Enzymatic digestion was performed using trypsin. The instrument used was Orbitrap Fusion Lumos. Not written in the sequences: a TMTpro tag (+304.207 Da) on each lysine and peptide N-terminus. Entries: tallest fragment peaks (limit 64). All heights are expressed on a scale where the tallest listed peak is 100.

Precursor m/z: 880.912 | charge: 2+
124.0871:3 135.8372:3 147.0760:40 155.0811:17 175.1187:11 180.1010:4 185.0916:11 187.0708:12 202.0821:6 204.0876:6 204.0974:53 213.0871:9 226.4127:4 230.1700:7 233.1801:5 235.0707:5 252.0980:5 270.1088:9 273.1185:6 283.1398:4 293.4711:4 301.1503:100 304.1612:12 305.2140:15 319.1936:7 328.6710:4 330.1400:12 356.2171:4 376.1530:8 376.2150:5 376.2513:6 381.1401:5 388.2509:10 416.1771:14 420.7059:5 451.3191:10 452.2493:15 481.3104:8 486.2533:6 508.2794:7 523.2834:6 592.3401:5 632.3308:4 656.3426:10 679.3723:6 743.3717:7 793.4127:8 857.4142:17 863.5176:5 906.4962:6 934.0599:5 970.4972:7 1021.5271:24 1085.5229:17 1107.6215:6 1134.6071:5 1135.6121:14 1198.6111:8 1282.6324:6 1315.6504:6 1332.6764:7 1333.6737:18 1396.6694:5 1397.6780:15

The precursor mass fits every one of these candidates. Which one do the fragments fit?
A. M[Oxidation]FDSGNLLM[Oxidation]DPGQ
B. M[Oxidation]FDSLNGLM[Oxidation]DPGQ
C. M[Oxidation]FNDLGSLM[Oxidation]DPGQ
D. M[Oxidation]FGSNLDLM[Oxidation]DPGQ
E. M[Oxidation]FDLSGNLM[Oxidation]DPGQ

Which one? D, M[Oxidation]FGSNLDLM[Oxidation]DPGQ. Compare the matched b and y ions: 7 for A, 7 for B, 7 for C, 11 for D and 7 for E.

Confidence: very high, 99%
Identified fragments:
147.0760 y1
204.0974 y2
301.1503 y3
416.1771 y4
452.2493 b1
656.3426 b3
743.3717 b4
857.4142 b5
970.4972 b6
1085.5229 b7
1198.6111 b8
187.0708 y2-NH3
283.1398 y3-H2O
592.3401 b3-CH4SO
679.3723 b4-CH4SO
793.4127 b5-CH4SO
906.4962 b6-CH4SO
1021.5271 b7-CH4SO
1134.6071 b8-CH4SO
1396.6694 b10-CH4SO
155.0811 int PG
185.0916 int DP-CO
202.0821 int SN
213.0871 int DP
270.1088 int DPG
376.1530 int DLM[Oxidation]
305.2140 whole tag